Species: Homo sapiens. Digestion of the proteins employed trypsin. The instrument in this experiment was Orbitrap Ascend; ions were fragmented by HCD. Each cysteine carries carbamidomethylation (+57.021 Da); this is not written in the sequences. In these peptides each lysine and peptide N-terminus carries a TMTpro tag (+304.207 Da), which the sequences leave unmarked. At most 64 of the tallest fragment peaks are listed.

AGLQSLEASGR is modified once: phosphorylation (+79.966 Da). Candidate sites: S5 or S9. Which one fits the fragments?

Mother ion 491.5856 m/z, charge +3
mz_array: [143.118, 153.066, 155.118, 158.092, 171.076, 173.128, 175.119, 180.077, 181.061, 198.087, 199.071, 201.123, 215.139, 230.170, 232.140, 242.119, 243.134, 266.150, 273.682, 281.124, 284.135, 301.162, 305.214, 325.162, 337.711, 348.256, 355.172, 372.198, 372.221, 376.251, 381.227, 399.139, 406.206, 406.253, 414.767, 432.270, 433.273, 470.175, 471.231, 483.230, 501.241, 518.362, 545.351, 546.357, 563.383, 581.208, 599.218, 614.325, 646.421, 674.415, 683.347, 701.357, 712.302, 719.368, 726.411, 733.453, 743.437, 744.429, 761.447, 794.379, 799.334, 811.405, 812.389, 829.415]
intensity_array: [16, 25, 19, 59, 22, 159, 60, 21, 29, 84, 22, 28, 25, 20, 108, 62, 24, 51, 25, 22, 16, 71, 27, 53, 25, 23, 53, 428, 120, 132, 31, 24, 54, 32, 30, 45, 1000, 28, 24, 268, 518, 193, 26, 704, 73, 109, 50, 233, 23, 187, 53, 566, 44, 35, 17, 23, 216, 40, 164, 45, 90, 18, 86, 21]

Site: S9. Peptide: AGLQSLEAS(ph)GR. A modification at S9 accounts for y(5) at 599.218, y(6) at 712.302 and b(5) at 761.447, whereas one at S5 does not.

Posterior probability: 99%
Assigned peaks: 433.273: b(2); 546.357: b(3); 701.357: y(7)-H3PO4; 501.241: y(5)-H3PO4; 372.198: y(4)-H3PO4; 614.325: y(6)-H3PO4; 743.437: b(5)-H2O; 518.362: a(3); 674.415: b(4); 761.447: b(5); 173.128: internal-SL-CO; 376.251: b(1); 581.208: y(5)-H2O; 232.140: y(2); 799.334: y(7); 301.162: y(3)-H3PO4; 175.119: y(1); 158.092: y(1)-NH3; 599.218: y(5); 712.302: y(6); 470.175: y(4); 201.123: internal-SL; 305.214: tag ion; 215.139: internal-LE-CO; 243.134: internal-LE; 399.139: y(3); 348.256: a(1); 646.421: a(4); 733.453: a(5); 829.415: y(8)-H3PO4